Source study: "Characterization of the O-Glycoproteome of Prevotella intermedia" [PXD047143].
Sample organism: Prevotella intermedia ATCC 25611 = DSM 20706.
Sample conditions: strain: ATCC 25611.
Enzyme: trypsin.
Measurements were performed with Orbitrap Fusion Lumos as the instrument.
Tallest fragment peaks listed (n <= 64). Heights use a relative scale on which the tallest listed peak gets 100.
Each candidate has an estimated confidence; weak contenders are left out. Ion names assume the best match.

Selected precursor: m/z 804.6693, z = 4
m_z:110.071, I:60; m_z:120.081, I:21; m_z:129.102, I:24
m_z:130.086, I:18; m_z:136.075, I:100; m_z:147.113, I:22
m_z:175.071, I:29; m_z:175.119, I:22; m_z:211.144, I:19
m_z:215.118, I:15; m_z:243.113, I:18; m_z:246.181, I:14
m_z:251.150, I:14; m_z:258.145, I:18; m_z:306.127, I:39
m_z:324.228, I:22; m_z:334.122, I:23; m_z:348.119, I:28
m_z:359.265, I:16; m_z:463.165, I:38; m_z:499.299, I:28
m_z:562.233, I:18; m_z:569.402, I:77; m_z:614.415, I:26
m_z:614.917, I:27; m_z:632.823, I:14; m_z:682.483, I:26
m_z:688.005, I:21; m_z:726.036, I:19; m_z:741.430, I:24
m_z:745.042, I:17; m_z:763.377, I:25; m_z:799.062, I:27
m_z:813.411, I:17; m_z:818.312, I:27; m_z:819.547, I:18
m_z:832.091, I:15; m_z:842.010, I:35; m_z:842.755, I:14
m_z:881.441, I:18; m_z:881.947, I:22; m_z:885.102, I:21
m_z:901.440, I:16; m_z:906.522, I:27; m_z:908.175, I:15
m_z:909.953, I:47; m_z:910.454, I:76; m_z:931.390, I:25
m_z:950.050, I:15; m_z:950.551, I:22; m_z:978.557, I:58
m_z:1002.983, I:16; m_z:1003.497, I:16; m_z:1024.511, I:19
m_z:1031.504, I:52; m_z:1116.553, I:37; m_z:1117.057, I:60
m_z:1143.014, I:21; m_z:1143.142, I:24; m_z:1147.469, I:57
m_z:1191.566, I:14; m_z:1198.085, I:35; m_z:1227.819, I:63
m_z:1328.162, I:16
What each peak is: 147.11 y1 +K, 246.18 y2 +V, 359.27 y3 +I, 569.40 y5 +PI, 682.48 y6 +L, 819.55 y7 +H, 1227.82 y11, 614.42 y11^2, 842.01 y15^2, 906.52 y16^2 +E, 950.05 y17^2 +S, 978.56 y18^2 +G, 1143.14 y21^2 +TDL, 818.31 b6, 931.39 b7 +I, 1147.47 b9 +TD, 129.10 y1-H2O, 130.09 y1-NH3, 348.12 b3-H2O, 175.07 a2, 211.14 int LP, 251.15 int HI, 258.15 int LGS, 324.23 int LPI, 110.07 imm. H, 120.08 imm. F, 136.08 imm. Y, 614.92 y11^2 isotope, 950.55 y17^2 isotope
First choice: DSYEWHITDLGSEGNFHPVVIHLPIIVK, 99%
Matched intensity: 51% | Source protein: ATP synthase subunit a (atpB, A0A0S3UGQ3) | Protein positions: 43-70 | Observed mass: 3214.648 Da